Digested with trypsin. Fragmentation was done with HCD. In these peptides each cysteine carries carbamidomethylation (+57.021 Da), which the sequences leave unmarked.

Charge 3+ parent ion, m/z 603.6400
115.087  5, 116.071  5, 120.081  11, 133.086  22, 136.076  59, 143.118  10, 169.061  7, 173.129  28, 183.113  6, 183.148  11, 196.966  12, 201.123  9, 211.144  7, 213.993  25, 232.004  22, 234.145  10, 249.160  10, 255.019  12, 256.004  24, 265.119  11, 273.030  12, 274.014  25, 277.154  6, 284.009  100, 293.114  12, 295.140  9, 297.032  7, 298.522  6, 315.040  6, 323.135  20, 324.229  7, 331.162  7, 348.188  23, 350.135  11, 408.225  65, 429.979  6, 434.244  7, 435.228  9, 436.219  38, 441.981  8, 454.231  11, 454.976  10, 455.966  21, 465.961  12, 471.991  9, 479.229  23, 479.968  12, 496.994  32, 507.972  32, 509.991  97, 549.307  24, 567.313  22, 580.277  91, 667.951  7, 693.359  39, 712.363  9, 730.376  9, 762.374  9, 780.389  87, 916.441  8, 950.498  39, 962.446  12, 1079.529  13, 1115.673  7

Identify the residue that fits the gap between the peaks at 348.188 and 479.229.
The two peaks differ by 131.041; this matches methionine (M), residue mass 131.040.

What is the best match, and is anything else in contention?
  EGGPLLYEGISLTMNSK, confident, 99%

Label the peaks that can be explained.
immonium Y = 136.076, b(2)-H2O = 169.061, internal-IS-CO = 173.129, internal-IS-H2O = 183.113, internal-PL-CO = 183.148, internal-IS = 201.123, internal-PL = 211.144, y(2) = 234.145, internal-LY-CO = 249.160, internal-YE-CO = 265.119, internal-LY = 277.154, internal-YE = 293.114, b(4)-H2O = 323.135, internal-PLL = 324.229, y(3)-NH3 = 331.162, y(3) = 348.188, internal-YEG = 350.135, b(5)-H2O = 436.219, b(5) = 454.231, y(4) = 479.229, b(6)-H2O = 549.307, b(6) = 567.313, y(5) = 580.277, y(6) = 693.359, b(7)-H2O = 712.363, b(7) = 730.376, y(7)-H2O = 762.374, y(7) = 780.389, b(9) = 916.441, y(9) = 950.498

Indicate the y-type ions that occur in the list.
y2, y3, y4, y5, y6, y7 and y9.

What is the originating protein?
Prolyl 3-hydroxylase 1 (P3H1, Q32P28), residues 448 to 464.

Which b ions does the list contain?
b5, b6, b7 and b9.

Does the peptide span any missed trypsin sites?
Zero.